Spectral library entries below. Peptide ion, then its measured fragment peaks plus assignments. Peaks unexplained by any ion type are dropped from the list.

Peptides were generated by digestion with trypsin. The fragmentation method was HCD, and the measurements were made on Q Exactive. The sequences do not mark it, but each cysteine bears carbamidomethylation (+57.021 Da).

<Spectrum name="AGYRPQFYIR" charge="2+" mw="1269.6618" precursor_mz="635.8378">
<peak_mz>101.0714 112.0873 120.0806 129.0664 136.0756 158.0924 175.1188 271.1765 288.2033 292.1294 412.2233 431.2036 434.2376 448.2283 481.7642 492.2400 563.2964 571.8071 598.3384 626.8306 627.3267 820.4050 823.4449 962.5161 983.4768 1068.5638 1096.5548 1125.5741</peak_mz>
<I>129 44 231 39 692 143 999 147 50 139 98 98 44 272 41 117 94 38 47 119 431 251 928 56 278 213 274 355</I>
<assignment>"a2" "immonium R-NH3" "immonium F" "b2" "immonium Y" "y1-NH3" "y1" "y2-NH3" "y2" "b3" "y6(2+)" "b4-NH3" "y3-NH3" "b4" "y7-NH3(2+)" "b8(2+)" "y8-NH3(2+)" "y8(2+)" "y4" "parent-H2O(2+)" "parent-NH3(2+)" "b7" "y6" "y7-NH3" "b8" "a9" "b9" "y8-NH3"</assignment>
</Spectrum>
Posterior probability: 99%